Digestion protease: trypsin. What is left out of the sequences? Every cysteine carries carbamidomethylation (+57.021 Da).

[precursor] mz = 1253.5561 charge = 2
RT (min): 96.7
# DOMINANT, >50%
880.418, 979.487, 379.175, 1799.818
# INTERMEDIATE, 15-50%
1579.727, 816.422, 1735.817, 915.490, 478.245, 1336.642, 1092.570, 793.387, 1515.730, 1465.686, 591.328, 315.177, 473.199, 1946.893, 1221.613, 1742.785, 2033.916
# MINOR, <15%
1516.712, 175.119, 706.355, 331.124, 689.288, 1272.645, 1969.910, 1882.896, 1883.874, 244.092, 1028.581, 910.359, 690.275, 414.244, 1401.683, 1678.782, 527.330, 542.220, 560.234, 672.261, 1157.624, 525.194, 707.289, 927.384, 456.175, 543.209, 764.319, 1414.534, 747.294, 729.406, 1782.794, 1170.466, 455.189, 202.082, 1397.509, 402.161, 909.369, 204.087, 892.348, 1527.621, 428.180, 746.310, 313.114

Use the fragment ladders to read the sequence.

The precursor ion at m/z 1253.5561 carries charge 2+, so its neutral mass is 2505.098 Da.

Stepping through the y ions from the C-terminus, beginning from water plus a proton (19.018):
y1 175.119: +156.101 = R
y3 379.175: +204.056 = possibly G + M(+15.99)
y4 478.245: +99.070 = V
y5 591.328: +113.083 = L/I
y6 706.355: +115.027 = D
y7 793.387: +87.032 = S
y8 880.418: +87.031 = S
y9 979.487: +99.069 = V
y10 1092.570: +113.083 = L/I
y11 1221.613: +129.043 = E
y12 1336.642: +115.029 = D
y13 1465.686: +129.044 = E
y14 1579.727: +114.041 = N
y15 1742.785: +163.058 = Y
y16 1799.818: +57.033 = G
y17 1946.893: +147.075 = F
y18 2033.916: +87.023 = S
Last y ion to whole peptide (MH+): 472.19 = a gap of unknown composition

b series, read from the N-terminus, beginning at a proton (1.007):
b? 473.199: +472.192 = a gap of unknown composition
b? 560.234: +87.035 = S
b? 764.319: +204.085 = possibly F + G
b? 927.384: +163.065 = Y
b? 1170.466: +243.082 = possibly D + Q, or E + N, or G + W
b? 1414.534: +244.068 = possibly D + E
b? 1527.621: +113.087 = L/I

Sequence with mass gaps: <gap 472.192>SFGYNEDELVSSDLV<gap 204.056>R. I and L are not distinguished.

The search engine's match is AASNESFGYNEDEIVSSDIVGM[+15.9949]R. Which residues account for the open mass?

472.192 Da is AASNE, whose residues add up to 472.192.
204.056 Da is GM[+15.9949], whose residues add up to 204.057.
Total: 2505.097 Da calculated, 2505.098 Da from the precursor.

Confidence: very strong, 99%
Peaks accounted for:
y1	175.119
SN internal	202.082
NE internal	244.092
SNE-H2O internal	313.114
y3-CH4SO	315.177
SNE internal	331.124
y3	379.175
ASNE internal	402.161
y4-CH4SO	414.244
b5-H2O	455.189
b5-NH3	456.175
b5	473.199
y4	478.245
y5-CH4SO	527.330
b6-H2O	542.220
b6-NH3	543.209
b6	560.234
y5	591.328
b7-H2O	689.288
b7-NH3	690.275
y6	706.355
b8-H2O	746.310
b8-NH3	747.294
b8	764.319
y7	793.387
y8-CH4SO	816.422
y8	880.418
b9-H2O	909.369
b9-NH3	910.359
y9-CH4SO	915.490
b9	927.384
y9	979.487
y10	1092.570
b11	1170.466
y11	1221.613
y12-CH4SO	1272.645
y12	1336.642
b13-NH3	1397.509
y13-CH4SO	1401.683
b13	1414.534
y13	1465.686
y14-CH4SO	1515.730
b14	1527.621
y14	1579.727
y15-CH4SO	1678.782
y16-CH4SO	1735.817
y15	1742.785
y16-NH3	1782.794
y16	1799.818
y17	1946.893
y18-CH4SO	1969.910
y18	2033.916